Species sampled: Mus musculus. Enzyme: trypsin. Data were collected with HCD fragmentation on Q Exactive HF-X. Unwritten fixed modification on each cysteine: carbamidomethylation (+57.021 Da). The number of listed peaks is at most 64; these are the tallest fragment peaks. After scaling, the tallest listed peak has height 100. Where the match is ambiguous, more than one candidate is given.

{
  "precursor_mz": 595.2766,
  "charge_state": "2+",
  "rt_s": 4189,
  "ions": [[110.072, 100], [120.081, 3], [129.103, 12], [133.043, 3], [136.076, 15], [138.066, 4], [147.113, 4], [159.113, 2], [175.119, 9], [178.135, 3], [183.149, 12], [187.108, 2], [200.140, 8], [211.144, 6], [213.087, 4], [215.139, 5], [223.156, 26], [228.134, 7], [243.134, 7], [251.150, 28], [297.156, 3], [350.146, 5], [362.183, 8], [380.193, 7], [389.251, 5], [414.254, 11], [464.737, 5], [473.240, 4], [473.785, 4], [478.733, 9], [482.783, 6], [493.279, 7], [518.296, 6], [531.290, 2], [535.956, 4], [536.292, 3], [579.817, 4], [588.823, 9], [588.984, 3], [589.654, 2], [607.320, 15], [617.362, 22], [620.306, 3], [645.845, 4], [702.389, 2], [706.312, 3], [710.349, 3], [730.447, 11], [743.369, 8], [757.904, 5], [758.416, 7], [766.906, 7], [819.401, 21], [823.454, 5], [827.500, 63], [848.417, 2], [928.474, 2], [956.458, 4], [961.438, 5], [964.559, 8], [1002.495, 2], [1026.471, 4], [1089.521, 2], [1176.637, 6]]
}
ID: YGCVDYWVK
Match probability: 90%
PTMs: only the fixed ones; Calculated mass: 1188.5274 Da; Backbone bonds with an ion: 3 of 8; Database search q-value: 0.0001; Measured neutral mass: 1188.539 Da
Marked peaks:
m/z 129.103: y1-H2O
m/z 133.043: C(cam) immonium
m/z 136.076: Y immonium
m/z 147.113: y1
m/z 710.349: y5
m/z 1026.471: y8
Likely co-fragmented peptide: HLEINPDHPIVETLR, charge 3, m/z 594.99; its peaks: y1 175.119, b2 251.150, b3 380.193, y3 389.251, b4 493.279, y4 518.296, b5 607.320, y5 617.362, y6 730.447, b7 819.401, y7 827.500, b8 956.458, y8 964.559, y10 1176.637